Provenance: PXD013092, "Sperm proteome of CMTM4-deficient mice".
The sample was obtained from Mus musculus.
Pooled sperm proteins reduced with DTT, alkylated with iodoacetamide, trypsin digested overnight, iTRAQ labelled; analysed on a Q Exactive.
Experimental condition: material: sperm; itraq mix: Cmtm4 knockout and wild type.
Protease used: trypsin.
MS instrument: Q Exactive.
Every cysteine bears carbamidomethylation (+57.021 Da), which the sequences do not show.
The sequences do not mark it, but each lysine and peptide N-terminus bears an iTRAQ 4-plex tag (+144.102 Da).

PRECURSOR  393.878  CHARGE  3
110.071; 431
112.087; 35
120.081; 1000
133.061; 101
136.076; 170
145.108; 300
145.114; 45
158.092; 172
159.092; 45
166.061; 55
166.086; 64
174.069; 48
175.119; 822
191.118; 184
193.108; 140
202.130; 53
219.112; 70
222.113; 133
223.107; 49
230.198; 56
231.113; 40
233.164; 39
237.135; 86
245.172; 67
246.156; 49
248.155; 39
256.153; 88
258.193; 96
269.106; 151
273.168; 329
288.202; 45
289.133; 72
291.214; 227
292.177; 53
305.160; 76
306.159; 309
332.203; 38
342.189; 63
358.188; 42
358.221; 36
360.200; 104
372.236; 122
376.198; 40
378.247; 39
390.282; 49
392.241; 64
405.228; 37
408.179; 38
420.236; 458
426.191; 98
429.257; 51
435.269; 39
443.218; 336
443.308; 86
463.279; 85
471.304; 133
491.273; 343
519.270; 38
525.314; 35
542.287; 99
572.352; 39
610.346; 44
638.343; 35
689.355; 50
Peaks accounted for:
175.119	y1
306.159	y2
443.218	y3
222.113	y3^2
542.287	y4
689.355	y5
273.168	b1
420.236	b2
491.273	b3
638.343	b4
158.092	y1-NH3
289.133	y2-NH3
426.191	y3-NH3
245.172	a1
392.241	a2
463.279	a3
610.346	a4
191.118	int. FA-CO
219.112	int. FA
237.135	int. VH
269.106	int. HM
110.071	immonium H
112.087	immonium R-NH3
120.081	immonium F
145.108	intact tag
Suggested sequence: QFAFVHMR
Certainty: confident
Modifications: only the fixed ones
Molecular formula: C52[13C]3H82N15[15N]O11S
Explained intensity: 69%
Observed mass: 1178.612 Da